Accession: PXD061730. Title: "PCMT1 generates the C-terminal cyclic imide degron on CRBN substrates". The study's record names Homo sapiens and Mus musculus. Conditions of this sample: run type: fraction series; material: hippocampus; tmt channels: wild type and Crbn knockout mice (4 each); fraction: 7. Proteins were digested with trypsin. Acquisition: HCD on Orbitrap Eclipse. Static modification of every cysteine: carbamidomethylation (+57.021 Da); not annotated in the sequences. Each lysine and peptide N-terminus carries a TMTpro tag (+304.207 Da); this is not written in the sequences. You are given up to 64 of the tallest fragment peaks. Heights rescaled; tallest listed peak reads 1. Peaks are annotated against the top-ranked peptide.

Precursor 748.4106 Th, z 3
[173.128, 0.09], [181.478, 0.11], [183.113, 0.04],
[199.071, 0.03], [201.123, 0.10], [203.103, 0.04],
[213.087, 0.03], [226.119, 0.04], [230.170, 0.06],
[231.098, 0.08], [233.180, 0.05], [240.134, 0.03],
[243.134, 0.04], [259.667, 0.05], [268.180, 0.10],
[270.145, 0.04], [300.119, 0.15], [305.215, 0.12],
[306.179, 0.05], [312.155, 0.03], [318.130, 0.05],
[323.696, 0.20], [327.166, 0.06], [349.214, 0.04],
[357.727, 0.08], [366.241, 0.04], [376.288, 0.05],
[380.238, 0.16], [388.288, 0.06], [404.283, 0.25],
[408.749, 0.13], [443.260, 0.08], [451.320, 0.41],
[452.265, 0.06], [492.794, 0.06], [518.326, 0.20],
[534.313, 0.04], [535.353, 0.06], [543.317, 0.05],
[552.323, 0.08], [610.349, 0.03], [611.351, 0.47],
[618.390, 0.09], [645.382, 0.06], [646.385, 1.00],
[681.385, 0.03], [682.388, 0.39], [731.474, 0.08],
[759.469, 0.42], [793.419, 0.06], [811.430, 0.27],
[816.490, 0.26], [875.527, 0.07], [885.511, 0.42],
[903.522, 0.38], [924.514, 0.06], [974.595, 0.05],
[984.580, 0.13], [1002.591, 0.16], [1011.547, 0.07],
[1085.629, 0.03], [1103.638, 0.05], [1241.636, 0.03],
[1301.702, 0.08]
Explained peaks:
451.320	y1 +K
611.351	y2 +C
306.179	y2^2+
682.388	y3 +A
811.430	y4 +Q(deam)
924.514	y5 +I
1011.547	y6 +S
1241.636	y8 +TE
404.283	b1 +V
518.326	b2 +N
646.385	b3 +Q
759.469	b4 +I
816.490	b5 +G
903.522	b6 +S
1002.591	b7 +V
1103.638	b8 +T
793.419	y4-H2O
885.511	b6-H2O
984.580	b7-H2O
1085.629	b8-H2O
1301.702	b10-H2O
376.288	a1
618.390	a3
731.474	a4
875.527	a6
974.595	a7
173.128	internal VT-CO
183.113	internal VT-H2O
201.123	internal VT
203.103	internal TE-CO
213.087	internal TE-H2O
231.098	internal TE
243.134	internal IQ(deam)
300.119	internal TES-H2O
318.130	internal TES
305.215	tag ion
Peptide: VNQIGSVTESIQ(deam)ACK
Certainty: 0.50
Could also be: VNQIGSVTESLQ(deam)ACK, probability 0.50
The I/L forms fit the peaks equally well.